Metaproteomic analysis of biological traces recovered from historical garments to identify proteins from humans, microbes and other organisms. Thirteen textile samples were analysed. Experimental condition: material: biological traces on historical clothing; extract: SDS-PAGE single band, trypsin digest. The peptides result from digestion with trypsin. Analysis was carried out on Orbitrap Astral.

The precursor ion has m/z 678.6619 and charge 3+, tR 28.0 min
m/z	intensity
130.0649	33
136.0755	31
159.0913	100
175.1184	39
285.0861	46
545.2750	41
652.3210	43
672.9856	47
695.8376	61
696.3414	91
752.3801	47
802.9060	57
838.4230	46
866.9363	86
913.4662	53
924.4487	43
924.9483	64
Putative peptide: WDGATLSVDDMINEGVRR
Assignment confidence: near certain
PTMs: none; Chemical formula: C85H136N26O30S; Calculated monoisotopic mass: 2032.9636 Da; Precursor error: +0.1 ppm; Share of listed intensity explained: 82%; Bonds covered: 9 of 17; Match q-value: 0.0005; Neutral mass: 2032.964 Da; Order taken from the database: V8-D9, D10-R17
Peak assignments:
- W immonium, 159.0913
- y1, 175.1184
- y9^2, 545.2750
- y11^2, 652.3210
- precursor-NH3^3, 672.9856
- y12^2, 695.8376
- y12^2 iso1, 696.3414
- y13^2, 752.3801
- y14^2, 802.9060
- y15^2, 838.4230
- y16^2, 866.9363
- y17^2, 924.4487
- y17^2 iso1, 924.9483